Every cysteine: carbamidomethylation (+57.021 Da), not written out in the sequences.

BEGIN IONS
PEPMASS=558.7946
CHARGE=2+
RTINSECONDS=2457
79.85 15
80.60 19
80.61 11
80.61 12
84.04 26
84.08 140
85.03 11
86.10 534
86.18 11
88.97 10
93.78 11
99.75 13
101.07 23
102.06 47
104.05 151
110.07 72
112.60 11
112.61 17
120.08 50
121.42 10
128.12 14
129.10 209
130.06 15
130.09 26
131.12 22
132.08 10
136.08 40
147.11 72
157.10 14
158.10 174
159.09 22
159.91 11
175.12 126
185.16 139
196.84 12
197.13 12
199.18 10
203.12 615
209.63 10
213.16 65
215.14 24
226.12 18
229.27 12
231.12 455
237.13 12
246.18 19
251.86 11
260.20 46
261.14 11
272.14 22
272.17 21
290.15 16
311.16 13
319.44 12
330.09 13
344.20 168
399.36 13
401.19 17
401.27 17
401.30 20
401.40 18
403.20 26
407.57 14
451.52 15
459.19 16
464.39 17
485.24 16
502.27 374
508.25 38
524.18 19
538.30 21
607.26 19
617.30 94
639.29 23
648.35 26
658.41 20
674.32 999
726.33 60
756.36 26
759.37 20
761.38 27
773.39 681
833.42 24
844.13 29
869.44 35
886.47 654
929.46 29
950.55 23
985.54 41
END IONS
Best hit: MVLVGDVNNR
Probability correct: 0.99
Modified residues: none | Calculated mass: 1115.5757 Da | Intensity explained: 76% | Cleavages seen: 8 of 9 | From protein: ribose-phosphate diphosphokinase (G4VE33) | Measured neutral mass: 1115.575 Da | Order not shown by the fragments: none
Peak labels:
- Imm-L/I, 86.10
- Imm-M, 104.05
- internal-VG-CO, 129.10
- internal-VG, 157.10
- y1, 175.12
- internal-VL-CO, 185.16
- a2, 203.12
- internal-VL, 213.16
- b2, 231.12
- y2-NH3, 272.14
- b3, 344.20
- y3, 403.20
- y4-NH3, 485.24
- y4, 502.27
- y5, 617.30
- y6, 674.32
- y7-NH3, 756.36
- y7, 773.39
- y8, 886.47
- y9, 985.54

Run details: The sample was prepared from Schistosoma mansoni. The digest was prepared with trypsin. Tandem mass spectra were obtained on Q Exactive HF.